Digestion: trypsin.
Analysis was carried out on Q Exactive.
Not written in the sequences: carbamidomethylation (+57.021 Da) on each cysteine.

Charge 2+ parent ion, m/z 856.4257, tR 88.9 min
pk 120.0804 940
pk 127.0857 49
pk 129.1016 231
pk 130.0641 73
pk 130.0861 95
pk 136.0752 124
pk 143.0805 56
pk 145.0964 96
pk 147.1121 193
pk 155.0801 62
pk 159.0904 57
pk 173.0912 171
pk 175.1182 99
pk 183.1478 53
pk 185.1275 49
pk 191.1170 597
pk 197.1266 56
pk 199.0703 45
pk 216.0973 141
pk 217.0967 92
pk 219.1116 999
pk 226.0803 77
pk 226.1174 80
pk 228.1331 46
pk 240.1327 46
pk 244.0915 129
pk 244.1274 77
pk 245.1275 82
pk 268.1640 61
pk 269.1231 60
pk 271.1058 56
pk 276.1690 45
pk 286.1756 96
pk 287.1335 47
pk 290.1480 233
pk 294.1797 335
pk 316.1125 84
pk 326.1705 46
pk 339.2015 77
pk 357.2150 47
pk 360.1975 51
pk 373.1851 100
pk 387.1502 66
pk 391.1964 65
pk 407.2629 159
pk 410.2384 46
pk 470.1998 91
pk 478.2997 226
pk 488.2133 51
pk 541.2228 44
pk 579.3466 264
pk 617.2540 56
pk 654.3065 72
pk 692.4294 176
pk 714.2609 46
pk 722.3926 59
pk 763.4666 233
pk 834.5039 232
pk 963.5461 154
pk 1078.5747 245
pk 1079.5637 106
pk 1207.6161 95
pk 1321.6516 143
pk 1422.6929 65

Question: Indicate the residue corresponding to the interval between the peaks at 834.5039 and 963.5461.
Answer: Delta = 129.0422; match: glutamate (E) (residue mass 129.0426).

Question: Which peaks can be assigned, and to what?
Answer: y1 = 147.1121; y2 = 294.1797; y3 = 407.2629; y4 = 478.2997; y5 = 579.3466; y6 = 692.4294; y7 = 763.4666; y8 = 834.5039; y9 = 963.5461; y10 = 1078.5747; y11 = 1207.6161; y12 = 1321.6516; y13 = 1422.6929; b2 = 219.1116; b3 = 290.1480; b4 = 391.1964; y1-H2O = 129.1016; y1-NH3 = 130.0861; y2-H2O = 276.1690; b4-H2O = 373.1851; b5-NH3 = 488.2133; b6-NH3 = 617.2540; a2 = 191.1170; internal AA = 143.0805; internal AT-CO = 145.0964; internal AT-H2O = 155.0801; internal AT = 173.0912; internal AL = 185.1275; internal TN = 216.0973; internal NE-H2O = 226.0803; internal AAT-H2O = 226.1174; internal NE = 244.0915; internal AAT = 244.1274; internal ALT-H2O = 268.1640; internal ATN-H2O = 269.1231; internal ALT = 286.1756; internal ATN = 287.1335; internal DEA = 316.1125; internal DEAA = 387.1502; imm F = 120.0804

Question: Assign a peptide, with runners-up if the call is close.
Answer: FAATNEDEAALTALFK (99%)

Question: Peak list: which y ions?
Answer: y1, y2, y3, y4, y5, y6, y7, y8, y9, y10, y11, y12 and y13.

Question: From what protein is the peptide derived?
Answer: Uncharacterized protein (NITMOv2_2252, A0A0K2GCJ5), residues 43 to 58.

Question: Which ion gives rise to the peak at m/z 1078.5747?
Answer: At m/z 1078.5747: y10, corresponding to the last 10 residues (DEAALTALFK), charge 1+.